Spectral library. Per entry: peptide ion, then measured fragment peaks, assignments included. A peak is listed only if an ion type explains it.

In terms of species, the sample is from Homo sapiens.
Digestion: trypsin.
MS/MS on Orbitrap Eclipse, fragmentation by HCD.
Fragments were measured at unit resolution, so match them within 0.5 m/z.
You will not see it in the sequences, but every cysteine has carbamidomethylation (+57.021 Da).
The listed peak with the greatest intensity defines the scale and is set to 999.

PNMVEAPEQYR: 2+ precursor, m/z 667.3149
212.16	786	b(2)
343.13	595	b(3)
414.20	115	a(4)
442.19	201	b(4)
554.39	116	b(5)-NH3
571.26	98	b(5)
692.39	611	y(5)
693.39	206	y(5) iso1
763.52	663	y(6)
764.46	296	y(6) iso1
892.51	999	y(7)
893.45	290	y(7) iso1
991.57	463	y(8)
992.64	254	y(8) iso1
1122.62	298	y(9)
1123.56	111	y(9) iso1
1236.66	139	y(10)
Est. probability: 99%

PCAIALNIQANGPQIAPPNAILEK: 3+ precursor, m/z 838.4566
147.11	69	y(1)
258.12	88	b(2)
329.05	124	b(3)
441.34	136	y(8) 2+
442.24	223	b(4)
443.23	73	b(4) iso1
513.45	134	b(5)
514.30	46	b(5) iso1
626.41	185	b(6)
740.45	152	b(7)
741.57	57	b(7) iso1
784.50	79	y(7)
785.51	42	y(7) iso1
853.54	141	b(8)
864.49	66	y(8)-NH3
881.57	999	y(8)
882.56	506	y(8) iso1
952.53	421	y(9)
953.56	205	y(9) iso1
964.55	60	b(9)-NH3
981.58	74	b(9)
1052.67	59	b(10)
1065.71	121	y(10)
1066.72	85	y(10) iso1
1290.70	51	y(12)
Est. probability: 99%